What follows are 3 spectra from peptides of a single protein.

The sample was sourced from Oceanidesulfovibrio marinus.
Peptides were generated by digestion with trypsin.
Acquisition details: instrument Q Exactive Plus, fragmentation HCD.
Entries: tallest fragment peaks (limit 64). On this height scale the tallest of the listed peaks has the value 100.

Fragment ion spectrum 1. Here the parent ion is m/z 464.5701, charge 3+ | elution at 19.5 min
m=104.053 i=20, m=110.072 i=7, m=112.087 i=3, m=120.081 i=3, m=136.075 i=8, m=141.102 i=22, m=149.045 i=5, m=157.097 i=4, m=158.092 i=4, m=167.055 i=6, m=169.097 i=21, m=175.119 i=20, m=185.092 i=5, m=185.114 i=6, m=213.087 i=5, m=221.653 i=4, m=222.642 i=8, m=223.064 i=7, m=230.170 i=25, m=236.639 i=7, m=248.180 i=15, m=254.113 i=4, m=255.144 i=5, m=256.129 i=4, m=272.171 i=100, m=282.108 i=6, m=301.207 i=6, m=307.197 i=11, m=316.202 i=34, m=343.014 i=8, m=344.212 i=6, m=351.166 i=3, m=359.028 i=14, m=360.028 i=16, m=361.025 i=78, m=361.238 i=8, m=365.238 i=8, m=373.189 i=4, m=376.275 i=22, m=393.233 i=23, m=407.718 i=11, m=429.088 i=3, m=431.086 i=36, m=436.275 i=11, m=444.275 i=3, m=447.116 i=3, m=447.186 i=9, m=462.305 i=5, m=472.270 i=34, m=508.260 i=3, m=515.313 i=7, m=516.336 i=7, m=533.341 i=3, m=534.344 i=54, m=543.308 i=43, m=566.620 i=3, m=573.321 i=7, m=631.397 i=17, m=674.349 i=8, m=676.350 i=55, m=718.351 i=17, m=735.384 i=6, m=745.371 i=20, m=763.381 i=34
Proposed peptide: (tmt)-NQAMPAYDPR - 99%
Ions assigned:
| m/z | ion |
|---|---|
| 104.05 | imm M |
| 112.09 | imm R-NH3 |
| 136.08 | imm Y |
| 158.09 | y(1)-NH3 |
| 175.12 | y(1) |
| 230.17 | intact tag |
| 255.14 | y(2)-NH3 |
| 272.17 | y(2) |
| 344.21 | b(1) |
| 351.17 | y(6)-NH3 2+ |
| 444.28 | a(2) |
| 447.19 | int PAYD |
| 472.27 | b(2) |
| 515.31 | a(3) |
| 543.31 | b(3) |
| 674.35 | b(4) |
| 718.35 | y(6) |

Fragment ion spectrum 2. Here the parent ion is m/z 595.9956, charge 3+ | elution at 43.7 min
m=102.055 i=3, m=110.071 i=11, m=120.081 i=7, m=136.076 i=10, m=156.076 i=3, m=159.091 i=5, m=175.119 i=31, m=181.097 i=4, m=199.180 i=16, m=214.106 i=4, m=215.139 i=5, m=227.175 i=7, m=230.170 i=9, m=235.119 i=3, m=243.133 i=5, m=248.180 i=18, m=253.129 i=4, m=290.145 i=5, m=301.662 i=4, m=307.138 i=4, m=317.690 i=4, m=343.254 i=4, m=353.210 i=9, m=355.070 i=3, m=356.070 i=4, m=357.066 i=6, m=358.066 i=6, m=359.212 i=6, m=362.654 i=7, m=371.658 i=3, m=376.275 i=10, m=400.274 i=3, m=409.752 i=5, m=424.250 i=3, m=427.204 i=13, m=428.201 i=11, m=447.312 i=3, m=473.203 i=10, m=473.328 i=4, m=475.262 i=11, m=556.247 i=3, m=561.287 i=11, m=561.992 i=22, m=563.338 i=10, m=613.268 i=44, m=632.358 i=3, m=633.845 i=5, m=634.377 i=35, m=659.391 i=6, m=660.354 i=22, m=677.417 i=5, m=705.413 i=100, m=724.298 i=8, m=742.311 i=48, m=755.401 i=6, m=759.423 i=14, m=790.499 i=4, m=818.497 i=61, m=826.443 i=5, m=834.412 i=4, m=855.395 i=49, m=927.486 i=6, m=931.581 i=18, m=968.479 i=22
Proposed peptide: (tmt)-LGYAAIIIEGEHDR - 99%
Ions assigned:
| m/z | ion |
|---|---|
| 102.06 | imm E |
| 110.07 | imm H |
| 136.08 | imm Y |
| 175.12 | y(1) |
| 199.18 | int II-CO |
| 214.11 | y(3) 2+ |
| 215.14 | int IE-CO |
| 227.18 | int II |
| 230.17 | intact tag |
| 243.13 | int IE |
| 290.15 | y(2) |
| 307.14 | y(5) 2+ |
| 343.25 | b(1) |
| 362.65 | y(6)-H2O 2+ |
| 371.66 | y(6) 2+ |
| 400.27 | b(2) |
| 427.20 | y(3) |
| 428.20 | y(7) 2+ |
| 556.25 | y(4) |
| 563.34 | b(3) |
| 613.27 | y(5) |
| 634.38 | b(4) |
| 677.42 | a(5) |
| 705.41 | b(5) |
| 724.30 | y(6)-H2O |
| 742.31 | y(6) |
| 790.50 | a(6) |
| 818.50 | b(6) |
| 855.40 | y(7) |
| 931.58 | b(7) |
| 968.48 | y(8) |

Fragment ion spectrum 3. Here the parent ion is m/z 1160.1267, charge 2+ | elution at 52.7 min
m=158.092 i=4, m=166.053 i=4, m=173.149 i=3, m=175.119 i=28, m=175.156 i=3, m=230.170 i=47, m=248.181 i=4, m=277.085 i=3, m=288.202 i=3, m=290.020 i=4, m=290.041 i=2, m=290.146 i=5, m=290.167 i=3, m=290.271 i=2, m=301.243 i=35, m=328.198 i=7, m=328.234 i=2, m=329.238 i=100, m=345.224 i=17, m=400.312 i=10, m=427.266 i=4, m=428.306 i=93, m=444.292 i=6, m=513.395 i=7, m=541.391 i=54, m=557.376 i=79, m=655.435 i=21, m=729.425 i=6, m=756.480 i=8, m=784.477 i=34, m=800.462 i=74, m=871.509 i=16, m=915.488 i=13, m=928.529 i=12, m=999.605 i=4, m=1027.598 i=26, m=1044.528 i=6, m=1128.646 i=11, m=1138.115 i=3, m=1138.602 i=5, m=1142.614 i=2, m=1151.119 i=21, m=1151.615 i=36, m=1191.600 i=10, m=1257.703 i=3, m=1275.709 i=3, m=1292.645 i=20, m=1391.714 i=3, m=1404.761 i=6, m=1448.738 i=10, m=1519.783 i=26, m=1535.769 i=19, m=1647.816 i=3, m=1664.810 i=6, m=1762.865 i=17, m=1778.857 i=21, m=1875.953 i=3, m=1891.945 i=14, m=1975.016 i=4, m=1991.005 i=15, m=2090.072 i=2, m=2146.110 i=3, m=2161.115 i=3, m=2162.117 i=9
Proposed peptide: (tmt)-VVINESGVTFEDAGDLVGLR - 99%
Ions assigned:
| m/z | ion |
|---|---|
| 158.09 | y(1)-NH3 |
| 175.12 | y(1) |
| 230.17 | intact tag |
| 288.20 | y(2) |
| 301.24 | a(1) |
| 328.20 | y(3)-NH3 |
| 329.24 | b(1) |
| 345.22 | y(3) |
| 400.31 | a(2) |
| 427.27 | y(4)-NH3 |
| 428.31 | b(2) |
| 444.29 | y(4) |
| 513.40 | a(3) |
| 541.39 | b(3) |
| 557.38 | y(5) |
| 655.44 | b(4) |
| 729.43 | y(7) |
| 756.48 | a(5) |
| 784.48 | b(5) |
| 800.46 | y(8) |
| 871.51 | b(6) |
| 915.49 | y(9) |
| 928.53 | b(7) |
| 999.61 | a(8) |
| 1027.60 | b(8) |
| 1044.53 | y(10) |
| 1128.65 | b(9) |
| 1151.12 | prec-H2O 2+ |
| 1151.62 | prec-NH3 2+ |
| 1191.60 | y(11) |
| 1257.70 | b(10)-H2O |
| 1275.71 | b(10) |
| 1292.65 | y(12) |
| 1391.71 | y(13) |
| 1404.76 | b(11) |
| 1448.74 | y(14) |
| 1519.78 | b(12) |
| 1535.77 | y(15) |
| 1664.81 | y(16) |
| 1762.87 | b(15) |
| 1778.86 | y(17) |
| 1875.95 | b(16) |
| 1891.95 | y(18) |
| 1975.02 | b(17) |
| 1991.01 | y(19) |

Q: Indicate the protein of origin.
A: Aldehyde ferredoxin oxidoreductase (DQK91_14670, A0A6P1ZDK1).

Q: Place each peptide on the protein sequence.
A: LGYAAIIIEGEHDR (101-114), VVINESGVTFEDAGDLVGLR (121-140), NQAMPAYDPR (417-426).

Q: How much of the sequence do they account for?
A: In residues: 44 of 579, or 8%.